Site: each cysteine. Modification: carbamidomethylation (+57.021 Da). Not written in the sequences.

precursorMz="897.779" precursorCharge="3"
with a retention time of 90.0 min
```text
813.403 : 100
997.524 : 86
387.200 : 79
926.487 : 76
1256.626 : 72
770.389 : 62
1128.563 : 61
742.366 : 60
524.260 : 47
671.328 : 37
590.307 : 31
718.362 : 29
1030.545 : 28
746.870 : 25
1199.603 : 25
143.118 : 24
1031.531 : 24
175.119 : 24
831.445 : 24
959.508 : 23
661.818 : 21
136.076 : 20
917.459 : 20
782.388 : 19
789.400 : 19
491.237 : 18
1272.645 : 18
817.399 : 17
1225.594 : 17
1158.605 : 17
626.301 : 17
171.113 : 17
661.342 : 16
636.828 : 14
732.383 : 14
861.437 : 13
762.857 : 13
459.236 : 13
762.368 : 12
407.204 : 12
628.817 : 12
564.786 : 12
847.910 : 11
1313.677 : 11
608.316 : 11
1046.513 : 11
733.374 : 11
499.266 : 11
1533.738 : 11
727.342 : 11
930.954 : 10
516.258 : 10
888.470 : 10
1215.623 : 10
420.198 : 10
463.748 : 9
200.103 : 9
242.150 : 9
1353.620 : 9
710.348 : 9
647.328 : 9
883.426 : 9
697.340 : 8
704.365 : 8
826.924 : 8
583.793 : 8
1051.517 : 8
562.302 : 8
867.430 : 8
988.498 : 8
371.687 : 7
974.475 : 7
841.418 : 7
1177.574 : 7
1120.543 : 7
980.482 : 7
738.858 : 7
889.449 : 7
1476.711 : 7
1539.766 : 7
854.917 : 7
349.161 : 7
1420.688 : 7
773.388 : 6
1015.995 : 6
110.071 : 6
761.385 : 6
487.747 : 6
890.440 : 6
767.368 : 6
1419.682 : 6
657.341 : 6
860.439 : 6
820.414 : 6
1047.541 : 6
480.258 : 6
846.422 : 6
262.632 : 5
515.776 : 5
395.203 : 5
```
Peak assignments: y7 = 813.403; y9 = 997.524; y3 = 387.200; y8 = 926.487; y12 = 1256.626; y10 = 1128.563; y6 = 742.366; y4 = 524.260; y5 = 671.328; b7 = 590.307; b17²⁺ = 718.362; b13 = 1030.545; b18²⁺ = 746.870; y11 = 1199.603; a2 = 143.118; y1 = 175.119; b10 = 831.445; b12 = 959.508; immonium Y = 136.076; b19²⁺ = 782.388; internal PGGHAA = 491.237; b16 = 1272.645; y26³⁺ = 817.399; y26²⁺ = 1225.594; b14 = 1158.605; b2 = 171.113; b8 = 661.342; b16²⁺ = 636.828; b9 = 732.383; y7²⁺ = 407.204; y12²⁺ = 628.817; y10²⁺ = 564.786; b20²⁺ = 847.910; b15²⁺ = 608.316; y9²⁺ = 499.266; y15 = 1533.738; y19²⁺ = 930.954; b11 = 888.470; b15 = 1215.623; internal PGGHA = 420.198; y8²⁺ = 463.748; internal AQ = 200.103; b3 = 242.150; y13²⁺ = 710.348; b21²⁺ = 883.426; y22²⁺ = 1051.517; y6²⁺ = 371.687; y20²⁺ = 980.482; y14²⁺ = 738.858; y14 = 1476.711; internal PGGH = 349.161; y13 13C = 1420.688; b19-H2O²⁺ = 773.388; y21²⁺ = 1015.995; immonium H = 110.071; y15²⁺ = 767.368; y13 = 1419.682; b12²⁺ = 480.258; y4²⁺ = 262.632; b13²⁺ = 515.776
Peptide: GLAPGGHAAVGAAQGGYGAMALAAFHPDR [0.99]
Elemental formula: C118H179N37O34S; Calculated mass: 2690.3136 Da; Intensity explained: 75%; Cleavages seen: 23 of 28; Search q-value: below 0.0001; Source protein: MPT51/MPB51 antigen (mpt51, P9WQN7); Order not shown by the fragments: G1-L2, P4-H7, P27-D28
Probable co-eluting peptide: AAIPEGPINAVTEDELR/2 at m/z 897.97, with y6 = 762.368; y7 = 861.437; y9 = 1046.513; y12 = 1313.677; y14 = 1539.766

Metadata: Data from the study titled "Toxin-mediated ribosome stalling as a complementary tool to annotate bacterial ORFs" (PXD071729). The sample was prepared from Mycobacterium tuberculosis H37Rv. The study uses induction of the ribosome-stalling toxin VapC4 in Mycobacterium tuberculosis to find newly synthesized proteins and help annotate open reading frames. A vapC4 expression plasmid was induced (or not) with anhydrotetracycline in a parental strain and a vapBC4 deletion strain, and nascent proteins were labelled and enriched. Protein cleavage by trypsin. The data come from Orbitrap Eclipse.